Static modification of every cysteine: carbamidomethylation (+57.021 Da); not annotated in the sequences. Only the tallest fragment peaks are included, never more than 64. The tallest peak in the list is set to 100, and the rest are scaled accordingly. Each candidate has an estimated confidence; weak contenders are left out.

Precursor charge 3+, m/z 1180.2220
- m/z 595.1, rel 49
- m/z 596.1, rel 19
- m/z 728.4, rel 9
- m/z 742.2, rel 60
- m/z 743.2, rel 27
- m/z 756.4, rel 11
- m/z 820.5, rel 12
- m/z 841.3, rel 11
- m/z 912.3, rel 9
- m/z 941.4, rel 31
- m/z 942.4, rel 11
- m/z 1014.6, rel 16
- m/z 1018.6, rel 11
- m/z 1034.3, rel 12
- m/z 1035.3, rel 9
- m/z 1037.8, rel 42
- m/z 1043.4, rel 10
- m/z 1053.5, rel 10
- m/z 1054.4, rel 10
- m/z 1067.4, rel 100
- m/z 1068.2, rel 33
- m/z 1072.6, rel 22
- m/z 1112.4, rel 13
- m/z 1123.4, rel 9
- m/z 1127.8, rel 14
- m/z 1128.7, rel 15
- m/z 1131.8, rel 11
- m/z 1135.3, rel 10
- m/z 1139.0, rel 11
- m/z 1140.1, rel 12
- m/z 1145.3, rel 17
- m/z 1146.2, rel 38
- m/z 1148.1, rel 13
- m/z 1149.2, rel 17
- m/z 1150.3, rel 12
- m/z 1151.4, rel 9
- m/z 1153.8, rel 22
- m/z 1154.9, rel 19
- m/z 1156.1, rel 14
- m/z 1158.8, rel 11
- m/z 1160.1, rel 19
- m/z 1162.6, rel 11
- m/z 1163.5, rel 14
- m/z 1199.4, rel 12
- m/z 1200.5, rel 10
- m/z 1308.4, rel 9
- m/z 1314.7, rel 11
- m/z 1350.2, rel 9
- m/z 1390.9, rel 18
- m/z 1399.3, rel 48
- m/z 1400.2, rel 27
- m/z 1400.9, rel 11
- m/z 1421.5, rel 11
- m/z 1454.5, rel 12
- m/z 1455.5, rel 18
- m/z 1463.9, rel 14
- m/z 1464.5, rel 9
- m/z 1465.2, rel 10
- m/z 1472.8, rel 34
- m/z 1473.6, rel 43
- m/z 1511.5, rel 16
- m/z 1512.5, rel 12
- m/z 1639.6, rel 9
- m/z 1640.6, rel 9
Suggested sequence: QHTVVDDAWFCNLITVQGPGTSAEAVFPCYR
How sure: 90%
Mods: only the fixed ones | Matched intensity: 40% | Measured neutral mass: 3537.644 Da
Fragment annotation: y4 (595.1), y5 (742.2), y6 (841.3), y7 (912.3), y9 (1112.4), y13 (1454.5), y14 (1511.5), y14++ (756.4), y15 (1639.6), y15++ (820.5), b12 (1473.6), b17++ (1014.6), b18++ (1043.4), b26++ (1399.3), b27++ (1472.8), b12-H2O (1455.5), b16-H2O++ (941.4), y10 or b10 (1199.4), y4 M+1 (596.1), y5 M+1 (743.2), y14 M+1 (1512.5), y15 M+1 (1640.6)

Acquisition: Enzymatic digestion was performed using trypsin. Fragmented using CID. Fragment tolerance: 0.5 m/z.